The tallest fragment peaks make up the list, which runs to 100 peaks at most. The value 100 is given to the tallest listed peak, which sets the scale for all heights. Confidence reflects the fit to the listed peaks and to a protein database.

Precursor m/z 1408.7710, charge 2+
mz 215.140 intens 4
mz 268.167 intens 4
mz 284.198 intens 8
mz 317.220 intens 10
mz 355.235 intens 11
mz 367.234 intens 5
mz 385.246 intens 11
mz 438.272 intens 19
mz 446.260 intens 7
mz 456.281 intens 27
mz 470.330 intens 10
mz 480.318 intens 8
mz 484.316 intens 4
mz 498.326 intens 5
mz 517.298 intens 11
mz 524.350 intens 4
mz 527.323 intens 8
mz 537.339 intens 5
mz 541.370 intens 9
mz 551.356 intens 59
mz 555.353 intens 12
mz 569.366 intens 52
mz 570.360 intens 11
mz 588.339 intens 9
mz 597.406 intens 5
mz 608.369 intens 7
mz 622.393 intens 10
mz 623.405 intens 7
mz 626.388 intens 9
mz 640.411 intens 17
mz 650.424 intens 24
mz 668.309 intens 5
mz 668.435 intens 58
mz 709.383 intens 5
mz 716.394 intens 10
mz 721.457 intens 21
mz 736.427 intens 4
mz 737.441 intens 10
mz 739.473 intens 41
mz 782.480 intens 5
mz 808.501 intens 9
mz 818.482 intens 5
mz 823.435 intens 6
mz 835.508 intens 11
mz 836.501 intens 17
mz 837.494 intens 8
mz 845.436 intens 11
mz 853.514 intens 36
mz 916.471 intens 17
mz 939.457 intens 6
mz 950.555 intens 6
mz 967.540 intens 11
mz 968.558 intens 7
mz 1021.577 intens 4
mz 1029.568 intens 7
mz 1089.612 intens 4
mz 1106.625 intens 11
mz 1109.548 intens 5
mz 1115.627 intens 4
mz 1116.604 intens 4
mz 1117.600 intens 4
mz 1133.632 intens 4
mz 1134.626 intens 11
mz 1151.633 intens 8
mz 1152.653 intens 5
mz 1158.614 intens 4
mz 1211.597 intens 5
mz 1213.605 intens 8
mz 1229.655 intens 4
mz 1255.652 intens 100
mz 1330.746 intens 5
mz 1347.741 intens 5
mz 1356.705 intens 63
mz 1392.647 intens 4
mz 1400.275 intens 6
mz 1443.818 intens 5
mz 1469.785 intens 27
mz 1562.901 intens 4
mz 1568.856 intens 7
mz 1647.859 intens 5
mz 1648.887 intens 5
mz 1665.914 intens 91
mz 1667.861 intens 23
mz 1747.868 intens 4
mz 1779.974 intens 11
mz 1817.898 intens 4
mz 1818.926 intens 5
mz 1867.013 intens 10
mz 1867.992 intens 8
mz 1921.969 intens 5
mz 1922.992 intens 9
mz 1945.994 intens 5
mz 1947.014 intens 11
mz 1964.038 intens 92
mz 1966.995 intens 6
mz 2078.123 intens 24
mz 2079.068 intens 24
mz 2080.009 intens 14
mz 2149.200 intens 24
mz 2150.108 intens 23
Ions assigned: 317.22 [y3 +AVK], 446.26 [y4 +E], 517.30 [y5 +A], 588.34 [y6 +A], 716.39 [y7 +Q], 845.44 [y8 +E], 916.47 [y9 +A], 1029.57 [y10 +I], 1158.61 [y11 +E], 1255.65 [y12 +P], 1356.71 [y13 +T], 1469.79 [y14 +L], 1568.86 [y15 +V], 1665.91 [y16 +P], 1779.97 [y17 +N], 1867.01 [y18 +S], 1964.04 [y19 +P], 284.20 [b3 +ALV], 355.24 [b4 +A], 456.28 [b5 +T], 569.37 [b6 +L], 668.44 [b7 +V], 739.47 [b8 +A], 853.51 [b9 +N], 950.56 [b10 +P], 1151.63 [b12 +SN], 1648.89 [y16-NH3], 1945.99 [y19-H2O], 1947.01 [y19-NH3], 438.27 [b5-H2O], 551.36 [b6-H2O], 650.42 [b7-H2O], 721.46 [b8-H2O], 835.51 [b9-H2O], 836.50 [b9-NH3], 1133.63 [b12-H2O], 1134.63 [b12-NH3], 1330.75 [b14-NH3], 1443.82 [b15-NH3], 541.37 [a6], 1400.28 [precursor-NH3^2], 215.14 [int TL], 385.25 [int LVAT]
Shortlist: {"ALVATLVANPSNPVLTPEIAEQAAEAVK": 0.99}
Elemental formula: C125H210N32O41
Monoisotopic mass: 2815.5331 Da
Bond coverage: 23 of 27
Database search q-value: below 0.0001
Neutral mass: 2815.527 Da

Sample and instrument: A ground-truth metaproteomics dataset built to benchmark statistical methods for differential protein abundance. Six microbes were grown in biological quadruplicate under one or two conditions (temperature, light, medium, or closely related strains) and their peptides were mixed at defined ratios into three background matrices (mouse feces, sterile corn root, gnotobiotic mouse feces), giving 13 mixes of different complexity in quadruplicate; pure cultures were also measured. Protein digestion was performed with trypsin. Acquisition: HCD on Orbitrap Exploris 480.